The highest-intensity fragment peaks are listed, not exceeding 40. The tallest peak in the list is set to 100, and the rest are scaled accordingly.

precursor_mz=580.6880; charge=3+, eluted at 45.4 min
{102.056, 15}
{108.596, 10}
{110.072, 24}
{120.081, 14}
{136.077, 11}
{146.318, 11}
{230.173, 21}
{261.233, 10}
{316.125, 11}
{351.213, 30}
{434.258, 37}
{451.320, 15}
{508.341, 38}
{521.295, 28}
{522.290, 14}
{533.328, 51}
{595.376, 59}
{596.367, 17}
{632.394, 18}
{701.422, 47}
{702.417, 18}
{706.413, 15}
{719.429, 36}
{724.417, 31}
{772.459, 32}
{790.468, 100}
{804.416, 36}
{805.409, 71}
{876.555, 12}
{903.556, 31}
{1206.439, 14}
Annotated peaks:
* 451.320 = y1 +K(tmtpro)
* 508.341 = y2 +G
* 595.376 = y3 +S
* 724.417 = y4 +E
* 434.258 = b1 +(tmtpro)-E
* 533.328 = b2 +V
* 632.394 = b3 +V
* 719.429 = b4 +S
* 790.468 = b5 +A
* 903.556 = b6 +I
* 706.413 = y4-H2O
* 701.422 = b4-H2O
* 772.459 = b5-H2O
* 102.056 = immonium E
What it could be: {"(tmtpro)-EVVSAIIESGK(tmtpro)": "very strong, 99%"}
PTMs: a TMTpro tag on the N-terminus and a TMTpro tag on K11
Precursor mass error: +5.5 ppm
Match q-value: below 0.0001

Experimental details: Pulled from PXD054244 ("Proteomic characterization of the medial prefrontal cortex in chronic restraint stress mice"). Source species: Mus musculus. Recorded for this sample: material: medial prefrontal cortex. Cleaved with trypsin. For these measurements the instrument was Orbitrap Fusion Lumos.